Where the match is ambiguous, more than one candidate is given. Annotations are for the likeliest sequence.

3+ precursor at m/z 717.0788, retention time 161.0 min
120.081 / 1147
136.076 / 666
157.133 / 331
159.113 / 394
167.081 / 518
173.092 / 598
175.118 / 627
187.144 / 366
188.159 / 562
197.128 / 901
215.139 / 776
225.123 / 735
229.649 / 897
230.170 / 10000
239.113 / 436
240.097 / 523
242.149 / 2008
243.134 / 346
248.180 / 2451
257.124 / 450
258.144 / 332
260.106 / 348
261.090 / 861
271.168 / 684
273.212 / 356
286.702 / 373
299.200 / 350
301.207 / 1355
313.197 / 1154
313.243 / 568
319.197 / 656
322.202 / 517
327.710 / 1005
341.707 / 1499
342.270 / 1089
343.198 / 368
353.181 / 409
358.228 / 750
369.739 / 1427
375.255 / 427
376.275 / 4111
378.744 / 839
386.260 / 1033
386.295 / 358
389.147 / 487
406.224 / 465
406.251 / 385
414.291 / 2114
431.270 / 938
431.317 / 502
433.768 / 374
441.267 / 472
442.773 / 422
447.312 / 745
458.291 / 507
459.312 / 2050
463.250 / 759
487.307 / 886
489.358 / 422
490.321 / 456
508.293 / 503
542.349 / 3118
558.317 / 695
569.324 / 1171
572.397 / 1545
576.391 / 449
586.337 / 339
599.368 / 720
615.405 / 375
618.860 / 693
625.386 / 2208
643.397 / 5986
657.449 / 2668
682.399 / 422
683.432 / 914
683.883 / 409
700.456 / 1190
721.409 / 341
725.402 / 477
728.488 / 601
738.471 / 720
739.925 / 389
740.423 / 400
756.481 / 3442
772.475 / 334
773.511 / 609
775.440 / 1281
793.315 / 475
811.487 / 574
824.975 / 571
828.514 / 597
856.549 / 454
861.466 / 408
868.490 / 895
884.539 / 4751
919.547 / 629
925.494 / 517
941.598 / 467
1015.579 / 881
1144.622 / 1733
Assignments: 376.275 = y1 | 301.207 = b1 | 414.291 = b2 | 542.349 = b3 | 643.397 = b4 | 756.481 = b5 | 884.539 = b6 | 1015.579 = b7 | 1144.622 = b8 | 459.312 = y2-CH4SO | 572.397 = y3-CH4SO | 700.456 = y4-CH4SO | 828.514 = y5-CH4SO | 941.598 = y6-CH4SO | 625.386 = b4-H2O | 738.471 = b5-H2O | 273.212 = a1 | 386.295 = a2 | 615.405 = a4 | 728.488 = a5 | 856.549 = a6 | 343.198 = internal IQT | 389.147 = internal QME | 230.170 = cleaved tag
Suggested sequence: [TMT6plex]-AIQTLQMELQQIM[Oxidation]K[TMT6plex] (confidence 98%)
Modifications: a TMT 6/10/11-plex tag on the N-terminus, oxidation on M13 and a TMT 6/10/11-plex tag on K14
Explained intensity: 48%
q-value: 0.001
Source protein: Glutamine--fructose-6-phosphate aminotransferase [isomerizing] 2 (GFPT2, O94808)
Taxon: Homo sapiens
Neutral mass: 2148.215 Da

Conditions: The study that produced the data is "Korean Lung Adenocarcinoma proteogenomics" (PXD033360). Sample species: Homo sapiens. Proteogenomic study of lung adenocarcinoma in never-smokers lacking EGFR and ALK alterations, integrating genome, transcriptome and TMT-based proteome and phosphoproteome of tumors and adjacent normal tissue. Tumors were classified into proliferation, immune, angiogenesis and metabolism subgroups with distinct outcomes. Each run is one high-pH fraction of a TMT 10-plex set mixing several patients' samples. Conditions of this sample: material: lung tissue; clinical group: never-smoker lung adenocarcinoma without EGFR or ALK alteration; extract: tryptic peptides, high-pH reversed-phase fraction, global proteome; fraction: 19. For digestion, trypsin was used. Precursors were fragmented using HCD; instrument: Q Exactive.